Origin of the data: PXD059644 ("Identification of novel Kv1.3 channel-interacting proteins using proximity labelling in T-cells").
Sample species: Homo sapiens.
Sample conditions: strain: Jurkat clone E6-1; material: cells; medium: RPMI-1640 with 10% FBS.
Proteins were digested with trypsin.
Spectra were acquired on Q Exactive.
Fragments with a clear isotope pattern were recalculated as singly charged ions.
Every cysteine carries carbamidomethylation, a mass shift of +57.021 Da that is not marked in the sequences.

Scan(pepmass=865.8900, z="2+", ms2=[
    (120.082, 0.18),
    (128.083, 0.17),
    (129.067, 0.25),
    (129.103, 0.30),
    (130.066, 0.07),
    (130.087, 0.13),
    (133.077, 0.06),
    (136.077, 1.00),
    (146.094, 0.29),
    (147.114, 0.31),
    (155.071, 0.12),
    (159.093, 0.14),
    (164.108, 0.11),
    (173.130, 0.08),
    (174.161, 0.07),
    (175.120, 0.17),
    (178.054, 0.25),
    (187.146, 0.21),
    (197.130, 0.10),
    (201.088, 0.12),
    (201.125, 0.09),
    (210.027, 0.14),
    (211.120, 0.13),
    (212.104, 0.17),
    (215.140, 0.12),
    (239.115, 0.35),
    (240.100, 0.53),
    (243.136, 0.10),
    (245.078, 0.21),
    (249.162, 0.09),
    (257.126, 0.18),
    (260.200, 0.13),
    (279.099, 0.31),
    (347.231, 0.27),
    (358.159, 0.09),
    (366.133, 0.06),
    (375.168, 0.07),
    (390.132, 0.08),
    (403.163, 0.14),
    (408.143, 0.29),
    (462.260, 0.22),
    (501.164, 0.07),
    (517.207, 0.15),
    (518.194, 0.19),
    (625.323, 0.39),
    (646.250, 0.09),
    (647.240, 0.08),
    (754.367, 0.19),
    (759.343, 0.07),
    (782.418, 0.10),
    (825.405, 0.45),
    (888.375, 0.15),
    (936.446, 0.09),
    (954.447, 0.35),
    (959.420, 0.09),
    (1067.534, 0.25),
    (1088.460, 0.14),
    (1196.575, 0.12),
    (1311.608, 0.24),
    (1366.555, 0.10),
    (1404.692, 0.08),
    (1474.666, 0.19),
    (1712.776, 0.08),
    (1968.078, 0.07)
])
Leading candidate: QQYDELEAEYDSLK
How sure: almost certain, 99%
PTMs: none
Chemical formula: C75H111N17O30
Error: -1.6 ppm
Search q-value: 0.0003
Source protein: Protein bicaudal D homolog 1 (BICD1, Q96G01)
Protein positions: 50-63
Species: Homo sapiens
Identified fragments: y1 +K 147.114 | y2 +L 260.200 | y3 +S 347.231 | y4 +D 462.260 | y5 +Y 625.323 | y6 +E 754.367 | y7 +A 825.405 | y8 +E 954.447 | y9 +L 1067.534 | y10 +E 1196.575 | y11 +D 1311.608 | y12 +Y 1474.666 | b2 +QQ 257.126 | y1-H2O 129.103 | y1-NH3 130.087 | y8-H2O 936.446 | b2-H2O 239.115 | b2-NH3 240.100 | b3-NH3 403.163 | b4-H2O 517.207 | b4-NH3 518.194 | b5-H2O 646.250 | b5-NH3 647.240 | b6-H2O 759.343 | b7-H2O 888.375 | b8-H2O 959.420 | b9-H2O 1088.460 | b11-H2O 1366.555 | internal SL-CO 173.130 | internal EA 201.088 | internal SL 201.125 | internal EL-CO 215.140 | internal EL 243.136 | internal DE 245.078 | internal YD 279.099 | internal YDS 366.133 | internal YDE-H2O 390.132 | internal YDE 408.143 | imm Y 136.077